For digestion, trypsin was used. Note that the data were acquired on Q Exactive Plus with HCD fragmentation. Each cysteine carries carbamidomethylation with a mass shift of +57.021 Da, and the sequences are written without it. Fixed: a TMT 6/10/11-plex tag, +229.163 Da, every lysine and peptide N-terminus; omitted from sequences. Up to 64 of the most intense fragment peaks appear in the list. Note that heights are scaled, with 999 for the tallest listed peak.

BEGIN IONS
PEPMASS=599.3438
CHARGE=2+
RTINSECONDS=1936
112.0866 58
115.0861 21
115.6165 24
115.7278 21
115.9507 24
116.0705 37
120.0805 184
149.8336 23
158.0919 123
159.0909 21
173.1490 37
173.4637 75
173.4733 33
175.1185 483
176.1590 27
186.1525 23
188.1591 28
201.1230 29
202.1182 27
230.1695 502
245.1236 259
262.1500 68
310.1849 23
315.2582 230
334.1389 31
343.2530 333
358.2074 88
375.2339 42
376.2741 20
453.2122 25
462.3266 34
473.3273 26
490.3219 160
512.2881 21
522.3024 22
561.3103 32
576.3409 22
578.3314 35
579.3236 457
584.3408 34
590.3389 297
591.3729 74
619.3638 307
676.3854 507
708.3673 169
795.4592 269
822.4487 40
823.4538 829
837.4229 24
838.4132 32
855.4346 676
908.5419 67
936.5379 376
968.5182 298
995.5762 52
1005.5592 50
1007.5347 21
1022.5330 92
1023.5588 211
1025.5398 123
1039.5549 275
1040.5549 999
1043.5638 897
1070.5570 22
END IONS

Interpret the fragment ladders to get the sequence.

Precursor m/z 599.3438 at 2+ works out to 1196.673 Da neutral mass.

y series, C-terminal residue first, counted from water plus a proton (19.018):
y1 175.1185: +156.1007 = R
y2 262.1500: +87.0315 = S
y3 375.2339: +113.0839 = L/I
y4 522.3024: +147.0685 = F
y5 579.3236: +57.0212 = G
y6 708.3673: +129.0437 = E
y7 855.4346: +147.0673 = F
What is left from the last y ion to MH+: 342.25 = L/I with the terminal +229.16

b ladder, starting at 1.007 for a proton, read from the N-terminus:
b1 343.2530: +342.2457 = L/I with the terminal +229.16
b2 490.3219: +147.0689 = F
b3 619.3638: +129.0419 = E
b4 676.3854: +57.0216 = G
b5 823.4538: +147.0684 = F
b6 936.5379: +113.0841 = L/I
The gap from the last b ion to the whole peptide (MH+, less water) is 243.13, which corresponds to maybe R + S; order not shown

Peptide match LFEGFLSR; calc. mass 1196.676 Da. Caveat: nothing in these steps tells L from I.

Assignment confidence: secure
Assigned peaks:
ion	m/z
imm R-NH3	112.09
imm F	120.08
y(1)-NH3	158.09
y(1)	175.12
int LS	201.12
tag ion	230.17
y(2)-NH3	245.12
y(2)	262.15
a(1)	315.26
int FEG	334.14
b(1)	343.25
y(3)-NH3	358.21
y(3)	375.23
a(2)	462.33
b(2)	490.32
y(4)	522.30
y(5)-H2O	561.31
y(5)	579.32
precursor-H2O²⁺	590.34
a(3)	591.37
b(3)	619.36
b(4)	676.39
y(6)	708.37
a(5)	795.46
b(5)	823.45
y(7)-H2O	837.42
y(7)-NH3	838.41
y(7)	855.43
a(6)	908.54
b(6)	936.54
b(7)-H2O	1005.56